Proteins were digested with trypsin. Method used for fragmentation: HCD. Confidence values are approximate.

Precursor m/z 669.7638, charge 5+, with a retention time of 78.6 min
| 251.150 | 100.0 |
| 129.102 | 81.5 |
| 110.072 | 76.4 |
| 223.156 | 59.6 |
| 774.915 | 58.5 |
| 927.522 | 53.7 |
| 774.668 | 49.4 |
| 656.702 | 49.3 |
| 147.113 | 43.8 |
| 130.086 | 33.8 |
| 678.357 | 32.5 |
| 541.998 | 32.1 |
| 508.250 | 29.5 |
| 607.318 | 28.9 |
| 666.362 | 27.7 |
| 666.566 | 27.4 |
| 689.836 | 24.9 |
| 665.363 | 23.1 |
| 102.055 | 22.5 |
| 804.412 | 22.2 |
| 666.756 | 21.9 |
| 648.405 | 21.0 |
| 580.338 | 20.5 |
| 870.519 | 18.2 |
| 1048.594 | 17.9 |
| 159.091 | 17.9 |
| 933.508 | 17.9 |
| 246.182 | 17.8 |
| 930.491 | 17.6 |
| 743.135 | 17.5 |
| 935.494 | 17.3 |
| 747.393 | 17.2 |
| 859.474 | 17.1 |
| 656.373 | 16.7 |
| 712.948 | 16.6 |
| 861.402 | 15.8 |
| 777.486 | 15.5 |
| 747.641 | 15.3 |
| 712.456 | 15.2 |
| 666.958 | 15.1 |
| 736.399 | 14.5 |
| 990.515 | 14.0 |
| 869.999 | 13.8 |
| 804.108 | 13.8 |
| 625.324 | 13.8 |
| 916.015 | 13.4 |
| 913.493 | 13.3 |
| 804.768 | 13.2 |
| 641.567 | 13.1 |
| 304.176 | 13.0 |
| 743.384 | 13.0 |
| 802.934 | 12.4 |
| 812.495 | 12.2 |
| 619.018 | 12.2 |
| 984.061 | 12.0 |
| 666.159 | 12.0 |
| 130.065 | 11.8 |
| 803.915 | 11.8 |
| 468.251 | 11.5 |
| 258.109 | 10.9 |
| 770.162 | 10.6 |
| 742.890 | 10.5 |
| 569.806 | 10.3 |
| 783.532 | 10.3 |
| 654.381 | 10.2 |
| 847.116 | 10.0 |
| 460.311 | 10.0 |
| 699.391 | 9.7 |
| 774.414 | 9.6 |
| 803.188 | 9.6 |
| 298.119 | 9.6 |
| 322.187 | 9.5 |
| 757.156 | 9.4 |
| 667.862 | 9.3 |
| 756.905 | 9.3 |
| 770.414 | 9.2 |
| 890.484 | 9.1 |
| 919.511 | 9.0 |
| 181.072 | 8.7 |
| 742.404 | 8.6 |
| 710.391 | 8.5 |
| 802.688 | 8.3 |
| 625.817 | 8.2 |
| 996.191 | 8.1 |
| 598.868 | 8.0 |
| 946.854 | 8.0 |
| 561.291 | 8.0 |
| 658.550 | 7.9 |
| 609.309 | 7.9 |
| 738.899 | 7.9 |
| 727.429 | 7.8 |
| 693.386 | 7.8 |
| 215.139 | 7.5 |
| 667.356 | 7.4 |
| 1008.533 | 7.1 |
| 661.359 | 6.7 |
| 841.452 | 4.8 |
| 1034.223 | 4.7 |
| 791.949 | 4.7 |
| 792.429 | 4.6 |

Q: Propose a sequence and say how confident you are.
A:
1. HLAGEVAKEWQELDDAEKVQREPLLTLVK (99%)

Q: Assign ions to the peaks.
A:
- Imm-E, 102.055
- Imm-H, 110.072
- y1-H2O, 129.102
- y1-NH3, 130.086
- y1, 147.113
- Imm-W, 159.091
- int LT, 215.139
- a2, 223.156
- y2, 246.182
- b2, 251.150
- int QE, 258.109
- b3-H2O, 304.176
- b3, 322.187
- y4, 460.311
- b9(2+), 468.251
- b5, 508.250
- y14(3+), 541.998
- b10(2+), 561.291
- y15(3+), 580.338
- y10(2+), 598.868
- b6, 607.318
- b11(2+), 625.324
- y11(2+), 648.405
- y17(3+), 656.373
- precursor-H2O(5+), 666.159
- precursor-NH3(5+), 666.362
- precursor-NH3(5+) 13C, 666.566
- b7, 678.357
- b12(2+), 689.836
- y18(3+), 699.391
- y12(2+), 712.456
- y7, 783.532
- y20(3+), 804.108
- y14(2+), 812.495
- y21(3+), 847.116
- b15(2+), 861.402
- y15(2+), 869.999
- y23(3+), 913.493
- y16(2+), 927.522
- b9, 935.494
- y17(2+), 984.061
- b26(3+), 996.191
- y26(3+), 1008.533
- y18(2+), 1048.594

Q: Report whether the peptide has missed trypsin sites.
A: Missed sites: 3, after K8, K18 and R21.

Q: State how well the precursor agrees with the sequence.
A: The error is +1.5 ppm, given a calculated m/z of 669.7628.